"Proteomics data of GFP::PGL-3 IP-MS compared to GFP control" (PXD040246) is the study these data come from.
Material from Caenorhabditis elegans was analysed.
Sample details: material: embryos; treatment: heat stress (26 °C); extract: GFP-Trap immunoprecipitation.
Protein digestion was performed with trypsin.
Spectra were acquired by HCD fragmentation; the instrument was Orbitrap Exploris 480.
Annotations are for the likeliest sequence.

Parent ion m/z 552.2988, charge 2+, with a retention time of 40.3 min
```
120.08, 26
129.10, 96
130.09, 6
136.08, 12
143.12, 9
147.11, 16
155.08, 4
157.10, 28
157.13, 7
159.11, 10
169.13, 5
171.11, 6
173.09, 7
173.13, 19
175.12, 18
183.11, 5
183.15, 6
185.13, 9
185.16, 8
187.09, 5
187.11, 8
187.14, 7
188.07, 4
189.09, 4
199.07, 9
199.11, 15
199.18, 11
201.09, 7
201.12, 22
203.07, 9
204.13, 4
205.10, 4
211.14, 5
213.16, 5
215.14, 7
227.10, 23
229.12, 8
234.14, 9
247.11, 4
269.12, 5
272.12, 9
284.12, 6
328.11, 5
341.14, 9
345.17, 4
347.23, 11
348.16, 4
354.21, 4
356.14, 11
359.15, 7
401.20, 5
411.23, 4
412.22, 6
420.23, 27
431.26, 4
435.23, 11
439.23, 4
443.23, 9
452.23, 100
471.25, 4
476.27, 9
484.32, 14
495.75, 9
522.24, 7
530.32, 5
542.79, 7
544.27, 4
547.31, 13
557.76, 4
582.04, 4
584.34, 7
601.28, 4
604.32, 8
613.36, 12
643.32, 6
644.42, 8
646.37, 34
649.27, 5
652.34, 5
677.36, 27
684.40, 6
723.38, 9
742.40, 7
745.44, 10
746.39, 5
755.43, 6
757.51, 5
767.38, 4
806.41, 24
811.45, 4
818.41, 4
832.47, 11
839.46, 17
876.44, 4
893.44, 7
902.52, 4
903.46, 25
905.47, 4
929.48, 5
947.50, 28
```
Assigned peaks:
147.11	y_1 +K
234.14	y_2 +S
347.23	y_3 +L
476.27	y_4 +E
547.31	y_5 +A
646.37	y_6 +V
745.44	y_7 +V
832.47	y_8 +S
947.50	y_9 +D
157.10	b_2 +GV
272.12	b_3 +D
359.15	b_4 +S
130.09	y_1-NH3
929.48	y_9-H2O
341.14	b_4-H2O
129.10	a_2
401.20	int(VDSV)
Proposed peptide: GVDSVVAELSK
Est. probability: 0.99
Modifications: none | Molecular formula: C47H82N12O18 | Backbone bonds with an ion: 9 of 10 | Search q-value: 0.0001 | Taxon: Caenorhabditis elegans | Observed mass: 1102.583 Da | Order not shown by the fragments: G1-V2